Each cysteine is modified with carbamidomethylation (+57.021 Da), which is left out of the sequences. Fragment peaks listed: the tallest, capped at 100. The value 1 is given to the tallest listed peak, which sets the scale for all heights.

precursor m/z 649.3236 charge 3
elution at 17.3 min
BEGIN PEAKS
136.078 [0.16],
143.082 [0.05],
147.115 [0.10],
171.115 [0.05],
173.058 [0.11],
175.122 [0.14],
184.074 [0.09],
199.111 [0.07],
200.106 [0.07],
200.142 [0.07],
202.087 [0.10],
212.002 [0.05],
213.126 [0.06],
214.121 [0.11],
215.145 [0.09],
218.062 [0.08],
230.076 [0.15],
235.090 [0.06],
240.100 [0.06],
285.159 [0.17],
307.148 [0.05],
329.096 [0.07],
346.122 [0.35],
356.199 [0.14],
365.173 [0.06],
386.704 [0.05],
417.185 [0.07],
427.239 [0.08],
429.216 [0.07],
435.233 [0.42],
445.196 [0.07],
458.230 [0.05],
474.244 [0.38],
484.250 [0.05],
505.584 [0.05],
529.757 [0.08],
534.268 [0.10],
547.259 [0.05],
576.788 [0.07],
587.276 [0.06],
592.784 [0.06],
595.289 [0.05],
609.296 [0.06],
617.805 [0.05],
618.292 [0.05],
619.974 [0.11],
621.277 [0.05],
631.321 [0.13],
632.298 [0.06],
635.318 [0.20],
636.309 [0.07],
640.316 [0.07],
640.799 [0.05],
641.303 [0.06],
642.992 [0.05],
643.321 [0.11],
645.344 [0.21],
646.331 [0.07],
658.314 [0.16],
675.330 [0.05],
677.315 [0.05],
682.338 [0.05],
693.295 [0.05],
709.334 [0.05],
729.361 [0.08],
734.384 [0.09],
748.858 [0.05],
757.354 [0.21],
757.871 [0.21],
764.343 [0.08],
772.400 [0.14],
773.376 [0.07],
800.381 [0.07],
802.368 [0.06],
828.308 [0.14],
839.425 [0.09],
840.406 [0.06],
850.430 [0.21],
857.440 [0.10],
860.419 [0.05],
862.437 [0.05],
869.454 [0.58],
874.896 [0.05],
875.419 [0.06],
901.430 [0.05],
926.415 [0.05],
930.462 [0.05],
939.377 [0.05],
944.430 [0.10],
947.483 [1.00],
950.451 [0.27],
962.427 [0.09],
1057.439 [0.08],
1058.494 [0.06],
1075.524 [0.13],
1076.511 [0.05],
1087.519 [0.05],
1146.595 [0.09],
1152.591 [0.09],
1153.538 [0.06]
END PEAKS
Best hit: CGQVAAAAAAQPPASHGPER
Posterior probability: 99%
Monoisotopic mass: 1944.9224 Da; Precursor error: +13.6 ppm; Matched intensity: 36%; Backbone bonds with an ion: 15 of 19; Protein: BAG family molecular chaperone regulator 3 (BAG3, O95817); Position in protein: 151-170; Precursor neutral mass: 1944.949 Da
Fragment annotation:
y1 175.122
int. AAA 214.121
b2 218.062
int. GQV 285.159
b3-NH3 329.096
b3 346.122
int. GQVA 356.199
b4 445.196
y4 458.230
y9(2+) 474.244
y10-NH3(2+) 529.757
b6 587.276
y5 595.289
y12(2+) 609.296
y13-NH3(2+) 636.309
precursor-H2O(3+) 643.321
b7 658.314
y6 682.338
b17(2+) 773.376
b9 800.381
y8 850.430
y9-NH3 930.462
y9 947.483
y10-NH3 1058.494
y10 1075.524
y11 1146.595

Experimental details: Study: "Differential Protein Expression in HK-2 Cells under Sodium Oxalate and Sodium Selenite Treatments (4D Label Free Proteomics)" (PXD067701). The sample material stems from Homo sapiens. Sample details: strain: HK-2; material: cells; treatment: sodium oxalate. Enzyme: trypsin. Peptides were fragmented with HCD and the spectra were recorded on Q Exactive.